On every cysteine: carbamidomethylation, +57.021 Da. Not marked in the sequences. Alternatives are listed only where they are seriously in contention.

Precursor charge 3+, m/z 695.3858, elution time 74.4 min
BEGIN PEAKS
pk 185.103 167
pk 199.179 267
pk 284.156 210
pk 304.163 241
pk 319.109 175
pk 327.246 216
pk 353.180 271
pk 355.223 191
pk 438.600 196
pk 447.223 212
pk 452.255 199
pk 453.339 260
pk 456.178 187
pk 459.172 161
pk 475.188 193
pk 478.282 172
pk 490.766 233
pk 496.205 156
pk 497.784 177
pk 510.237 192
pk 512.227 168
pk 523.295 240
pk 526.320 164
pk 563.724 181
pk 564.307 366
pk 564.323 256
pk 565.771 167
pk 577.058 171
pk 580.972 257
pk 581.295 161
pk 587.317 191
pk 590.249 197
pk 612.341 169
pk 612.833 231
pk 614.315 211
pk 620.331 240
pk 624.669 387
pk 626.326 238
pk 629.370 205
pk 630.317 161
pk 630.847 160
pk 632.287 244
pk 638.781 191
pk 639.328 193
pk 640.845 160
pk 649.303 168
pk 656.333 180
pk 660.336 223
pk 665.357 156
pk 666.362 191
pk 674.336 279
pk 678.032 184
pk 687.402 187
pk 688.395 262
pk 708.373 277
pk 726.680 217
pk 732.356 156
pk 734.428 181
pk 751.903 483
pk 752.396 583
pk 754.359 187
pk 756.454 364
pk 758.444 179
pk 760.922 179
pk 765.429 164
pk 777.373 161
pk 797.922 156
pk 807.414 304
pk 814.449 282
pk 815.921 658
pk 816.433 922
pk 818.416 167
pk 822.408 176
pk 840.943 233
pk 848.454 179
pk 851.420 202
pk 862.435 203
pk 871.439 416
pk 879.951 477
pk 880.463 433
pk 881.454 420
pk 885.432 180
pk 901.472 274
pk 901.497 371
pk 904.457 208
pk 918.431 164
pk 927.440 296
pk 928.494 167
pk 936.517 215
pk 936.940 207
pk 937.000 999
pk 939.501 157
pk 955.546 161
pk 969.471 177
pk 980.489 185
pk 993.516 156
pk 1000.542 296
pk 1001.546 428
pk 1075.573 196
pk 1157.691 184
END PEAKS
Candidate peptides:
- VLLQQSSSQLVSHLLFER (high, 99%)
Modified residues: none | Molecular formula: C93H154N26O28 | Matched intensity: 24% | Bonds covered: 10 of 17 | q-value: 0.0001 | Protein: Zinc finger FYVE domain-containing protein 26 (ZFYVE26, Q68DK2) | Protein positions: 1186-1203 | Measured neutral mass: 2083.136 Da | Specificity: one end was not made by the enzyme | Order not fixed by the main ion series: V1-L2, S7-L10, H13-L14, L15-F16, E17-R18
Fragment ions: y14++ at 815.921 | b14-NH3++ at 752.396 | y13++ at 751.903 | y15++ at 879.951 | y15-NH3++ at 871.439 | y16+++ at 624.669 | y7 at 901.497 | y4 at 564.307 | y14-NH3++ at 807.414 | y8 at 1000.542 | y6 at 814.449 | y12++ at 708.373 | y2 at 304.163 | y10-NH3++ at 612.833 | y16++ at 936.517 | b14++ at 760.922 | y10-H2O++ at 612.341

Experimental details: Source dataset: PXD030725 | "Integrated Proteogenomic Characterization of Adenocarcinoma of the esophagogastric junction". The analysed material came from Homo sapiens. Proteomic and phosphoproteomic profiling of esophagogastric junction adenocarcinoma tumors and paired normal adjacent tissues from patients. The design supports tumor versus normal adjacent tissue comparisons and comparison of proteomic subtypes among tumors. The sample: material: esophagogastric junction tissue. Cleavage enzyme: trypsin. Acquisition instrument: autoflex.